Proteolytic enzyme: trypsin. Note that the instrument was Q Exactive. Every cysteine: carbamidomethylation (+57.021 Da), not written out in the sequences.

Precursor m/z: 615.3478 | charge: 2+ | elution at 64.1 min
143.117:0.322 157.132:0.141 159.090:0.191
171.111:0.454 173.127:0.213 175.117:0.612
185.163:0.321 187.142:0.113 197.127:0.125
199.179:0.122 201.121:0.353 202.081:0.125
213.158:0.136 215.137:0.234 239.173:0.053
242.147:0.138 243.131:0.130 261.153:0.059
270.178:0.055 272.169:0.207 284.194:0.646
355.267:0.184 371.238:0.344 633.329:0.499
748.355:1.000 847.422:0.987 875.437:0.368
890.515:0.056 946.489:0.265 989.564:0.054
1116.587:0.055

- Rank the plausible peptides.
  IGLVVN[Deamidated]FDVPR - very strong

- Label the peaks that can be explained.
  a2 = 143.12; b2 = 171.11; y1 = 175.12; internal LV-CO = 185.16; internal VP = 197.13; internal LV = 213.16; internal GLV = 270.18; y2 = 272.17; b3 = 284.19; y3 = 371.24; y5 = 633.33; y6 = 748.36; y7 = 847.42; y8 = 946.49; y10 = 1116.59

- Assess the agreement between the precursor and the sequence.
  The error is -0.4 ppm relative to the theoretical m/z of 615.3481.

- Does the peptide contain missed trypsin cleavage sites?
  None were missed.

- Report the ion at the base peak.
  The signal at m/z 748.355 is annotated y6: the last 6 residues (NFDVPR), charge 1+.